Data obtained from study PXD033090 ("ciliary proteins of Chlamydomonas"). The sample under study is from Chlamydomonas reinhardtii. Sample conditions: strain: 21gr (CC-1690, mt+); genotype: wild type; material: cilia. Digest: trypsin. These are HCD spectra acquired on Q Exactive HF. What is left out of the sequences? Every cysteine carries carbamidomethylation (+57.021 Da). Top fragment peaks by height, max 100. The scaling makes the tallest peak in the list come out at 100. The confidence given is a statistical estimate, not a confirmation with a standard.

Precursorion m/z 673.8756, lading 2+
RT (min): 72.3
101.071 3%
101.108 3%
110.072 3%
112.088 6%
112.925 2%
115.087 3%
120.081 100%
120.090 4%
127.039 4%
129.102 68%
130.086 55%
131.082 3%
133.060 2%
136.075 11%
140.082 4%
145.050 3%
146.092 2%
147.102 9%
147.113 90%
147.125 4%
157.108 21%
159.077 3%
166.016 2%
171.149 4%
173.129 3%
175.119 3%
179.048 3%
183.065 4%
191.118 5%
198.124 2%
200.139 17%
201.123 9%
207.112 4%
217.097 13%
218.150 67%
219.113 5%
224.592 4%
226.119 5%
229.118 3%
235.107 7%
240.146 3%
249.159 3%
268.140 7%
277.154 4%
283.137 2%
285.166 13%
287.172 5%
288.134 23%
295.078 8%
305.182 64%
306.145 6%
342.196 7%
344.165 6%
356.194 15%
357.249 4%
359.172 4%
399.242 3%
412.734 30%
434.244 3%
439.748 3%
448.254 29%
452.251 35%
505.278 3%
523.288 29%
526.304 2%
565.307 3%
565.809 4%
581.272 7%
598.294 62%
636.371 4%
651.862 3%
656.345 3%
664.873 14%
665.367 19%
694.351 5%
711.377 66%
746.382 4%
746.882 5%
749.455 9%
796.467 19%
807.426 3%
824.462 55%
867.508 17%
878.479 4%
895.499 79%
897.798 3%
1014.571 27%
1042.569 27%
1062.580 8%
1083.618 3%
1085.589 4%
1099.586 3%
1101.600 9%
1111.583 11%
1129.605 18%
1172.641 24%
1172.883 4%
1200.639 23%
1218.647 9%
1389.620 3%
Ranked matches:
- RQPTDLIAFSAK	confident, 99%
Calculated monoisotopic mass: 1345.7354 Da
Mass error: +0.9 ppm
Explained intensity: 86%
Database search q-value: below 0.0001
From protein: Radial spoke protein 11 (PF25, Q27YU3)
Taxon: Chlamydomonas reinhardtii
Fragment ions: 101.07 imm. Q; 101.11 imm. K; 112.09 imm. R-17; 120.08 imm. F; 129.10 y1-18; 130.09 y1-17; 131.08 internal-SA-28; 147.11 y1; 159.08 internal-SA; 191.12 internal-AF-28; 198.12 internal-QP-28; 200.14 y2-18; 201.12 y2-17; 207.11 internal-FS-28; 217.10 internal-FS-18; 218.15 y2; 219.11 internal-AF; 226.12 internal-QP; 229.12 internal-DL; 235.11 internal-FS; 268.14 b2-17; 285.17 b2; 287.17 y3-18; 288.13 internal-AFS-18; 305.18 y3; 306.15 internal-AFS; 356.19 b6(2+); 412.73 b7(2+); 434.24 y4-18; 448.25 b8(2+); 452.25 y4; 505.28 y5-18; 523.29 y5; 565.31 b10(2+); 581.27 b5-17; 598.29 b5; 636.37 y6; 664.87 p-18(2+); 665.37 p-17(2+); 694.35 b6-17; 711.38 b6; 749.46 y7; 796.47 a7; 824.46 b7; 867.51 a8; 878.48 b8-17; 895.50 b8; 1014.57 a9; 1042.57 b9; 1062.58 y10; 1101.60 a10; 1111.58 b10-18; 1129.61 b10; 1172.64 a11; 1200.64 b11